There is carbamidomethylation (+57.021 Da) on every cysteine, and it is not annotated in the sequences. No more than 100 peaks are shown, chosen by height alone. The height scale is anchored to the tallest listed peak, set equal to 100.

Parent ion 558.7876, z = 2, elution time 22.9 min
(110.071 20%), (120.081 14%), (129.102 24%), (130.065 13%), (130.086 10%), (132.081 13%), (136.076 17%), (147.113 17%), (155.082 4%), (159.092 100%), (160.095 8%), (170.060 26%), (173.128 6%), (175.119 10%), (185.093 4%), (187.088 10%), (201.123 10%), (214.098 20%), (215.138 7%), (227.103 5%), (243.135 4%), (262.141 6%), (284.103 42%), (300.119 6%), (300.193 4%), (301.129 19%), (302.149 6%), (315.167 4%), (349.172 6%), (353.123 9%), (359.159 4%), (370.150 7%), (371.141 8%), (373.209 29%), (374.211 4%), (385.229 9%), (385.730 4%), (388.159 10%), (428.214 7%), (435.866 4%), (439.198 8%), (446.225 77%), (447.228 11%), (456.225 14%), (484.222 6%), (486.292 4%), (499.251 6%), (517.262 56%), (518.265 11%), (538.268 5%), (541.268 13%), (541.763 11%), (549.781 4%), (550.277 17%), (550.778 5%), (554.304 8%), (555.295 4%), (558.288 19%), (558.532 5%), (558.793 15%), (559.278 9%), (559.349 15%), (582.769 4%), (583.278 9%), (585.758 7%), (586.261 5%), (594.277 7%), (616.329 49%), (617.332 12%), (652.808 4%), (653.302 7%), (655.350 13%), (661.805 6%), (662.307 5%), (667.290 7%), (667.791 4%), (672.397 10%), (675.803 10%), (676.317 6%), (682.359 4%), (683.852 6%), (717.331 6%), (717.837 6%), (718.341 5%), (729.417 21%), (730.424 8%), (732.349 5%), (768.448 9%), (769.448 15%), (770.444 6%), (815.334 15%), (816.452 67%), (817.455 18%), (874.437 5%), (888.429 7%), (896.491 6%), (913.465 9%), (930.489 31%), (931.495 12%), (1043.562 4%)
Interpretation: WNSLVAPSDK
Confidence in the match: 99%
Modified residues: none | Elemental formula: C50H77N13O16 | Calculated mass: 1115.5611 Da | Precursor error: -0.4 ppm | Intensity explained: 55% | Bonds covered: 9 of 9 | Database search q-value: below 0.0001 | Order not shown by the fragments: none
Annotated peaks: imm. W 159.092, y4 446.225, y8 816.452, y5 517.262, y6 616.329, b2-NH3 284.103, y9 930.489, y1-H2O 129.102, y7 729.417, b2 301.129, y8 M+1 817.455, y1 147.113, precursor-NH3²⁺ 550.277, y9 M+1 931.495, y6 M+1 617.332, y4 M+1 447.228, y5 M+1 518.265, SL internal 201.123, y1-NH3 130.086, b3 388.159, y9-NH3 913.465, y7 M+1 730.424, imm. W M+1 160.095, b3-H2O 370.150, y4-H2O 428.214, y2 262.141, y3 349.172, PSD internal 300.119, y5-H2O 499.251, b4-NH3 484.222, SL-CO internal 173.128, precursor-NH3²⁺ M+1 550.778, precursor-H2O²⁺ 549.781, SLV internal 300.193, NSL internal 315.167, PS internal 185.093
Further peaks fit a co-eluting peptide: M[Oxidation]YADHFQLTEHIR [z=3] - y1 175.119, y4 554.304, y5 655.350, y7 896.491, y8 1043.562

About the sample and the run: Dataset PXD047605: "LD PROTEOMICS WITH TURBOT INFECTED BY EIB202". Origin (species): Scophthalmus maximus. Digestion was done with trypsin. The spectra come from Q Exactive HF, and fragmentation was by HCD.